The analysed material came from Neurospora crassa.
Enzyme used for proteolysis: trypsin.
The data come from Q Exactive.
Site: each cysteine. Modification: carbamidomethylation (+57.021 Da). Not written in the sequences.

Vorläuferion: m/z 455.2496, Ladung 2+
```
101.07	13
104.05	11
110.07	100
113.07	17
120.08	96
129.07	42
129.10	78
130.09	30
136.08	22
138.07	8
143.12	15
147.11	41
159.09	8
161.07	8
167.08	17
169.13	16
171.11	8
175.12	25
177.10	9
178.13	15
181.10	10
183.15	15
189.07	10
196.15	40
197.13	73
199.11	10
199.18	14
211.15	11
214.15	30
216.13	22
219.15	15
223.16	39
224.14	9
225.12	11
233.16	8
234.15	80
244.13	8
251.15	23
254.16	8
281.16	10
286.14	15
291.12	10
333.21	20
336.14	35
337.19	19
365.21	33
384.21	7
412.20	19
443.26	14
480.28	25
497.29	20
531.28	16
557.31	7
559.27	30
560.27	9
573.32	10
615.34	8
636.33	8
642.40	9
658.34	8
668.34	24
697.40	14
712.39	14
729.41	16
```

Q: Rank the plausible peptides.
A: QIGMFVSK (prob. 0.90)

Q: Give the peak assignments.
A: 101.07 a1; 104.05 Imm-M; 120.08 Imm-F; 129.10 y1-H2O; 130.09 y1-NH3; 147.11 y1; 214.15 a2; 216.13 y2-H2O; 224.14 b2-H2O; 225.12 b2-NH3; 234.15 y2; 281.16 b3-H2O; 333.21 y3; 336.14 internal-GMF; 412.20 b4-H2O; 480.28 y4; 559.27 b5-H2O; 658.34 b6-H2O; 668.34 y6

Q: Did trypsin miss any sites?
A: None present.